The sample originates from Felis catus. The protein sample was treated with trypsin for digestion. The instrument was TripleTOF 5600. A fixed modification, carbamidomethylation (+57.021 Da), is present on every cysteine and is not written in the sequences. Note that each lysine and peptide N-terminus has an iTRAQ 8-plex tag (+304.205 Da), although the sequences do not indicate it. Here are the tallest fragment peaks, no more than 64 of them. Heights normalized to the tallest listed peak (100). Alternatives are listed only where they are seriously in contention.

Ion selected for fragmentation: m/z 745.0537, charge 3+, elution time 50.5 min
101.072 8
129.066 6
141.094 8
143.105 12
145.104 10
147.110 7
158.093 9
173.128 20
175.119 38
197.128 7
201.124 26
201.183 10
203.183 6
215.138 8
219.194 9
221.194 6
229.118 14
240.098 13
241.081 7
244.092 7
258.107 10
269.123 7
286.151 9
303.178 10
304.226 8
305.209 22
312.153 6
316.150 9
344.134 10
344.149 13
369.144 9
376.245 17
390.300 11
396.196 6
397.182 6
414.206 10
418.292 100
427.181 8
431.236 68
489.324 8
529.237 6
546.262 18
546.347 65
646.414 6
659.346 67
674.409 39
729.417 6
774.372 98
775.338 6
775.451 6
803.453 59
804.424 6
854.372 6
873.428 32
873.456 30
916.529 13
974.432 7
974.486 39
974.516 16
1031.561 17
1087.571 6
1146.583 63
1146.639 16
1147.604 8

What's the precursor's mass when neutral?
First m/z − 1.00728, then × 3: 2232.139 Da.

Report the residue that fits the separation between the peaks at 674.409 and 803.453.
Between the peaks lies a gap of 129.044, matching glutamate (E), for which the residue mass is 129.043.

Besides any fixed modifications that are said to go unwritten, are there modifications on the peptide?
Nope.

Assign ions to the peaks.
175.119,y1 +R
303.178,y2 +Q
431.236,y3 +Q
546.262,y4 +D
659.346,y5 +L
774.372,y6 +D
873.456,y7 +V
974.486,y8 +T
1087.571,y9 +L
418.292,b1 +L
546.347,b2 +Q
674.409,b3 +Q
803.453,b4 +E
916.529,b5 +L
1031.561,b6 +D
1146.583,b7 +D
158.093,y1-17
286.151,y2-17
414.206,y3-17
529.237,y4-17
390.300,a1
646.414,a3
173.128,internal TV-28
197.128,internal LT-18
201.124,internal TV
215.138,internal LT
229.118,internal LD
240.098,internal QE-18
244.092,internal DQ
258.107,internal QE
316.150,internal TVD
101.072,imm. Q
305.209,intact tag

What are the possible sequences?
LQQELDDLTVDLDQQR, almost certain